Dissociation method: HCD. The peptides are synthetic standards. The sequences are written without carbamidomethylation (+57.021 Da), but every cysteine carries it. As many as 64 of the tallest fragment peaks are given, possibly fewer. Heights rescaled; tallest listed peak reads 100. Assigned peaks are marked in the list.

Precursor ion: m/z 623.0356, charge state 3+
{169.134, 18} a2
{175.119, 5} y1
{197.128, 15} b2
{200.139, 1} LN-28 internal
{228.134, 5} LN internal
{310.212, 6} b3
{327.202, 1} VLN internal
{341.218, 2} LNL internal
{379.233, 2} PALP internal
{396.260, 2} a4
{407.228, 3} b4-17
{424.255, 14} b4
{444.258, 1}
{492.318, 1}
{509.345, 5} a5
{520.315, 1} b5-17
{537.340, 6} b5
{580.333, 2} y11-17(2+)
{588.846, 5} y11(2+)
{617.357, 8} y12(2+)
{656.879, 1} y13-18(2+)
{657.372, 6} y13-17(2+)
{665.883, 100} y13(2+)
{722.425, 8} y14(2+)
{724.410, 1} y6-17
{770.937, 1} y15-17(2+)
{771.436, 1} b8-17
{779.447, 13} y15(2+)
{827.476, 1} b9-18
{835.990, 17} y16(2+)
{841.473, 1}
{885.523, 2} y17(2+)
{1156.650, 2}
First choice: PVLNLPGPGPALPRALER (fairly high, 90%)
Formula: C85H143N25O22 | Error: +0.5 ppm | Measured neutral mass: 1866.085 Da